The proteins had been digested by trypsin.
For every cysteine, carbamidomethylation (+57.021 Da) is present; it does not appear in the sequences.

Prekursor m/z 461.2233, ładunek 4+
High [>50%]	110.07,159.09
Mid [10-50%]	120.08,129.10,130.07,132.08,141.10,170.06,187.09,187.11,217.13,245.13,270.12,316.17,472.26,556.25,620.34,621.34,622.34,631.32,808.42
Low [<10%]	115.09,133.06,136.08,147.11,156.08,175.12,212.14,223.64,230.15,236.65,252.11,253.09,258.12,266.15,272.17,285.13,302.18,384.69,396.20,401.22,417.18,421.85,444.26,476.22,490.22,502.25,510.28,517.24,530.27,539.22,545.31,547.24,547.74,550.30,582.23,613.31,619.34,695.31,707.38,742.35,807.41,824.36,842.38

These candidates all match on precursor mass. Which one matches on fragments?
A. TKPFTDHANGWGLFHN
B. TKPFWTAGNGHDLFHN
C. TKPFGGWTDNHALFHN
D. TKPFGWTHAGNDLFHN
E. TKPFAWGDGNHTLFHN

E.

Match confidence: very strong, 99%
Ion assignments:
y1	133.06
y2	270.12
y3	417.18
y4	530.27
y5	631.32
y5 2+	316.17
y6 2+	384.69
y10 2+	556.25
b2	230.15
b5	545.31
y2-H2O	252.11
y2-NH3	253.09
y5-H2O	613.31
y10-H2O 2+	547.24
y10-NH3 2+	547.74
b2-H2O	212.14
int. PF-CO	217.13
int. PF	245.13
int. AW	258.12
int. FH	285.13
int. KPFA	444.26
int. PFAW	502.25
immonium H	110.07
immonium F	120.08
immonium W	159.09